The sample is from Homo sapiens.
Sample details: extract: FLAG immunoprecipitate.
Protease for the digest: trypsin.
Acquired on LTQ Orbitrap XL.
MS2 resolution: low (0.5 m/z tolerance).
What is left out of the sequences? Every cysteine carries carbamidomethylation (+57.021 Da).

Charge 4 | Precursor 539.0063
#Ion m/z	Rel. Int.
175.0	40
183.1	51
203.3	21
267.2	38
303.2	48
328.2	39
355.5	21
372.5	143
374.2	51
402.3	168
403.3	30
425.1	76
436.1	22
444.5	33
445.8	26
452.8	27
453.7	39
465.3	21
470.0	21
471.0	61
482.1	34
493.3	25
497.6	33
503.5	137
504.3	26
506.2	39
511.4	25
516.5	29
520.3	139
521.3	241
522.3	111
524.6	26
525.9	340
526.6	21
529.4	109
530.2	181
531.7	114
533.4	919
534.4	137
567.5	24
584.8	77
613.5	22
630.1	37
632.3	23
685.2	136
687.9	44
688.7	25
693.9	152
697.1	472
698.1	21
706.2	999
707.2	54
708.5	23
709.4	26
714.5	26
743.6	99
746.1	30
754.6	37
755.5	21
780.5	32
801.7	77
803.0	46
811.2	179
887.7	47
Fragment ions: 303.2 (y2) | 402.3 (y3) | 533.4 (y4) | 743.6 (y6) | 372.5 (y6++) | 706.2 (b13++) | 754.6 (b14++) | 503.5 (b14+++) | 811.2 (b15++) | 697.1 (b13-H2O++) | 203.3 (a2) | 403.3 (y3 iso1) | 534.4 (y4 iso1)
Candidate: ETAWGASHHSMSQPIMVQR [0.90]
Modified residues: none
Elemental formula: C91H141N29O28S2
Mass error: +0.9 ppm
Intensity explained: 53%
Protein's organism: Homo sapiens
Precursor neutral mass: 2151.996 Da
Residues the ladder does not order: E1-Q13, Q18-R19